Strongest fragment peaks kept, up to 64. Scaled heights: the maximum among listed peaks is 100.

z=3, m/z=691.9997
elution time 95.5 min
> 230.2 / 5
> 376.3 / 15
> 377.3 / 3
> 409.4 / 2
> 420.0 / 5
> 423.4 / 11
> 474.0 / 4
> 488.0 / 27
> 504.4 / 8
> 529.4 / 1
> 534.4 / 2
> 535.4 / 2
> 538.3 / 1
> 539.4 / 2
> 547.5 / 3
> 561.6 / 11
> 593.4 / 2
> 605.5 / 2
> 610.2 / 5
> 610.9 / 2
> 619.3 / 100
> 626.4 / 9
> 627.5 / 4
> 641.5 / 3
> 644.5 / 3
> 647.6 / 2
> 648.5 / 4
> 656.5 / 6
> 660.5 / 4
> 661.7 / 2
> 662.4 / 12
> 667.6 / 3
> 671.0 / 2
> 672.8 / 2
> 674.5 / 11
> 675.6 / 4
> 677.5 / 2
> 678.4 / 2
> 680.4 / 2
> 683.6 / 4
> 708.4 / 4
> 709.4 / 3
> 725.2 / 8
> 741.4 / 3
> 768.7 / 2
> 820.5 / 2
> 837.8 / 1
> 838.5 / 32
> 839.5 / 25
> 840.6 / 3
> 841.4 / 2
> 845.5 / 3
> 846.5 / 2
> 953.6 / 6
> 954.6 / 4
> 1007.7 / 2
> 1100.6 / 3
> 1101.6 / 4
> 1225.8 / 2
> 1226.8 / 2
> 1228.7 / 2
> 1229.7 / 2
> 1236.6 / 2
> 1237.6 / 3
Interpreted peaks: y1 = 376.3, y2 = 539.4, y3 = 626.4, y4 = 741.4, y5 = 838.5, y5^2 = 420.0, y6 = 953.6, y7 = 1100.6, y8 = 1229.7, b4 = 708.4, b5 = 845.5, b5^2 = 423.4, b6^2 = 488.0, b7^2 = 561.6, b8 = 1236.6, b8^2 = 619.3, b9^2 = 667.6, y1 13C = 377.3, y3 13C = 627.5, y6 13C = 954.6
Match: [TMT6plex]-DFSEHEFDPDSYK[TMT6plex] (confidence 99%)
Calculated mass: 2072.9733 Da | Precursor error: +1.9 ppm | Backbone bonds with an ion: 9 of 12 | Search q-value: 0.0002 | Protein's organism: Homo sapiens | Measured neutral mass: 2072.977 Da | Stretches of unproven order: D1-E4

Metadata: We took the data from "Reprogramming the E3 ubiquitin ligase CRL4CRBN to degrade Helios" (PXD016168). Species of origin: Homo sapiens. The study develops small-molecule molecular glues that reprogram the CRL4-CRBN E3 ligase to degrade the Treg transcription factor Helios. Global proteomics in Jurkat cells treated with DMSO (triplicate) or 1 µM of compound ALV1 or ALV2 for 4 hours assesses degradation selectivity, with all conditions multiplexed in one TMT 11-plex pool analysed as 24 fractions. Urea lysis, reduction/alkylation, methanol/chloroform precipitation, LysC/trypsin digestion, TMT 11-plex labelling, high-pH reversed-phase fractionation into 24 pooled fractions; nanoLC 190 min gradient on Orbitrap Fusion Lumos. Recorded for this sample: run type: fraction series; strain: Jurkat; material: cells; health: T-cell acute lymphoblastic leukemia cell line; time: 4 hours; tmt channels: vehicle (DMSO) x3, ALV1 1 µM, ALV2 1 µM; fraction: 20. Proteolysis: trypsin. Acquired on Orbitrap Fusion Lumos with CID. Expect fragment mass errors of up to 0.5 m/z.